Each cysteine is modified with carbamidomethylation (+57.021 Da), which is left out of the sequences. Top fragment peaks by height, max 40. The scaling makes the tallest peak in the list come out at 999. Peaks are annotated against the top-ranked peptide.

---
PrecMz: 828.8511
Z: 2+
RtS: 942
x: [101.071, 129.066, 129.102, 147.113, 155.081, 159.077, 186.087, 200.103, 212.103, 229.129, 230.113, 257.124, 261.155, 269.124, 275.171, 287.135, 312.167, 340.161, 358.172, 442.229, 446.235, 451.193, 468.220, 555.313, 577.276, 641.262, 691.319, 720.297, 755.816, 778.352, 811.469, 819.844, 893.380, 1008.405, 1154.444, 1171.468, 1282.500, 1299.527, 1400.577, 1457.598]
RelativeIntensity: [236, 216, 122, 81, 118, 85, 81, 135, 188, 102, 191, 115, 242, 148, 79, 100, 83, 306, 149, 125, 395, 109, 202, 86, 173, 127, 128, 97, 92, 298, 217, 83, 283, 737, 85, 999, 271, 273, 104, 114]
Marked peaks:
y10: 1171.47
y9: 1008.41
y4: 446.24
b5-H2O: 340.16
y7: 778.35
y8: 893.38
y11: 1299.53
y11-NH3: 1282.50
y2: 261.16
a2: 101.07
b2: 129.07
b6-H2O: 468.22
internal TQ: 230.11
internal TQ-H2O: 212.10
y5: 577.28
b5: 358.17
internal GTQ-H2O: 269.12
b3: 200.10
y6: 691.32
y11-H2O++: 641.26
y1-H2O: 129.10
b4: 257.12
y13: 1457.60
y12: 1400.58
a4: 229.13
internal GTQ: 287.14
y13-H2O++: 720.30
y14-H2O++: 755.82
internal GT: 159.08
y10-NH3: 1154.44
prec-H2O++: 819.84
y1: 147.11
internal GQ: 186.09
First choice: GAAGTQYDDSNMGQNK, 0.99
Calculated mass: 1655.6846 Da
Precursor error: +1.9 ppm
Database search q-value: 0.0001
Measured neutral mass: 1655.688 Da
Residues the ladder does not order: G1-A2, G13-Q14

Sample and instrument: The digesting enzyme was trypsin. MS instrument: Orbitrap Exploris 480 | fragmentation: HCD.